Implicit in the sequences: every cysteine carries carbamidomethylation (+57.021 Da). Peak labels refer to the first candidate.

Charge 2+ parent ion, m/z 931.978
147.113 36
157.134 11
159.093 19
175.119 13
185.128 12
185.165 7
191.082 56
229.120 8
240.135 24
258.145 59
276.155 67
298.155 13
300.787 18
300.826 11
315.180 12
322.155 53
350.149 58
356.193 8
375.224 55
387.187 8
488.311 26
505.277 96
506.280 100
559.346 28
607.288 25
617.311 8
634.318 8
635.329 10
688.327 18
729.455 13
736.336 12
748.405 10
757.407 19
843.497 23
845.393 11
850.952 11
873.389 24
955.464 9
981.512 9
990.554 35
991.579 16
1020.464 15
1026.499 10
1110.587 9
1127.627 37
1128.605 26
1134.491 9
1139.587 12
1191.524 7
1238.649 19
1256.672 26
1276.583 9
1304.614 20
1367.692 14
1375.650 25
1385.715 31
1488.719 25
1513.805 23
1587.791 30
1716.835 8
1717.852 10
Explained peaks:
| m/z | ion |
|---|---|
| 147.11 | y1+ |
| 157.13 | internal IA-CO |
| 159.09 | W immonium |
| 185.13 | internal IA |
| 229.12 | internal VE |
| 258.15 | y2-H2O+ |
| 276.16 | y2+ |
| 315.18 | internal WK |
| 322.16 | a2+ |
| 350.15 | b2+ |
| 356.19 | internal NGIA |
| 375.22 | y3+ |
| 387.19 | internal KEE |
| 488.31 | y4+ |
| 559.35 | y5+ |
| 607.29 | b4+ |
| 688.33 | b11++ |
| 729.46 | y7+ |
| 736.34 | b5+ |
| 748.41 | y13-H2O++ |
| 757.41 | y13++ |
| 843.50 | y8+ |
| 845.39 | a6+ |
| 873.39 | b6+ |
| 990.55 | y9+ |
| 1020.46 | b7+ |
| 1110.59 | y10-NH3+ |
| 1127.63 | y10+ |
| 1134.49 | b8+ |
| 1191.52 | b9+ |
| 1238.65 | y11-H2O+ |
| 1256.67 | y11+ |
| 1304.61 | b10+ |
| 1367.69 | y12-H2O+ |
| 1375.65 | b11+ |
| 1385.72 | y12+ |
| 1488.72 | b12+ |
| 1513.81 | y13+ |
| 1587.79 | b13+ |
| 1716.84 | b14+ |
| 1717.85 | b14+ M+1 |
Sequence: YWKEEHFNGIALVEK (99%)
Formula: C88H127N21O24
Matched intensity: 67%
Bonds covered: 13 of 14
Residues the ladder does not order: Y1-W2

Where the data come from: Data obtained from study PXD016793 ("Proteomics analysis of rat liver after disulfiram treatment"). The sample material stems from Rattus norvegicus. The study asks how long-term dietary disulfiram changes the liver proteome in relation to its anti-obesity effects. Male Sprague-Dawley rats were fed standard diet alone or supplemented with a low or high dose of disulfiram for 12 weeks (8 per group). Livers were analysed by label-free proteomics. Experimental condition: strain: Sprague-Dawley; material: liver; treatment: disulfiram; dose: 100 mg/kg body weight; medium: standard diet; time: 12 weeks. Proteins were cut into peptides with trypsin. Measured on Q Exactive (HCD).